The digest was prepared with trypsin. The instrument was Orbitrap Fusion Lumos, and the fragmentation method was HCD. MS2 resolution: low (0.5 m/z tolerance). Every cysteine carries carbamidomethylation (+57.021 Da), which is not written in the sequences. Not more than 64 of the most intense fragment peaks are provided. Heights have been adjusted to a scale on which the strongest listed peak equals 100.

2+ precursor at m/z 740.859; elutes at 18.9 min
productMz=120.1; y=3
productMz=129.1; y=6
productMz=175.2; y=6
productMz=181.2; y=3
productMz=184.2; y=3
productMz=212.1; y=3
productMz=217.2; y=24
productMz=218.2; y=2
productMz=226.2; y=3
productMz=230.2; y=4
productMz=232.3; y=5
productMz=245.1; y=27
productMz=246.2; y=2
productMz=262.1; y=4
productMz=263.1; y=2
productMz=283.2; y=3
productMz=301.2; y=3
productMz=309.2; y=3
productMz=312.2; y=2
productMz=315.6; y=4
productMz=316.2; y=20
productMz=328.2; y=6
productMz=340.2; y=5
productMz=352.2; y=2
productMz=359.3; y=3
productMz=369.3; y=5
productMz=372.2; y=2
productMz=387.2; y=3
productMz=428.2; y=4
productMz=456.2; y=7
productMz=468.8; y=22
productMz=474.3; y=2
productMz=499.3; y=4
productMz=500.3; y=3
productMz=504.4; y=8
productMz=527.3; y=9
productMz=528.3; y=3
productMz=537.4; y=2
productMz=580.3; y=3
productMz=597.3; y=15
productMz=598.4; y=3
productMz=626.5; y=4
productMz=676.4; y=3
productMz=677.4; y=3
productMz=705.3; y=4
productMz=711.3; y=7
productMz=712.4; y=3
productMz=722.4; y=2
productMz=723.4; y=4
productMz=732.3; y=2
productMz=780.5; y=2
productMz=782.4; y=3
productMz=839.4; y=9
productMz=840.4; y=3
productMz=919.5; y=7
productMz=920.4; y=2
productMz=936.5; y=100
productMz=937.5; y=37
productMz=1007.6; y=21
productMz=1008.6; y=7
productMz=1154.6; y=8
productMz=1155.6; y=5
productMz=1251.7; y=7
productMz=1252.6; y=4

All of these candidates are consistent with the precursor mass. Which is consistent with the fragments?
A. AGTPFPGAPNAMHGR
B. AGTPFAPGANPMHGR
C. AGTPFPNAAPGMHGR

B, AGTPFAPGANPMHGR. Totals of matched b and y ions: 15 for A, 20 for B and 14 for C.

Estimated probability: 99%
Peak annotations: y1 (175.2) | y2 (232.3) | y3 (369.3) | y4 (500.3) | y5 (597.3) | y6 (711.3) | y7 (782.4) | y8 (839.4) | y9 (936.5) | y9++ (468.8) | y10 (1007.6) | y10++ (504.4) | y11 (1154.6) | y12 (1251.7) | y12++ (626.5) | b2 (129.1) | b3 (230.2) | b5 (474.3) | y3-NH3 (352.2) | y5-NH3 (580.3) | y9-NH3 (919.5) | b3-H2O (212.1) | b4-H2O (309.2) | b5-H2O (456.2) | b6-H2O (527.3) | imm(F) (120.1) | y5 13C (598.4) | y6 13C (712.4) | y8 13C (840.4) | y9-NH3 13C (920.4) | y9 13C (937.5) | y10 13C (1008.6) | y11 13C (1155.6) | y12 13C (1252.6)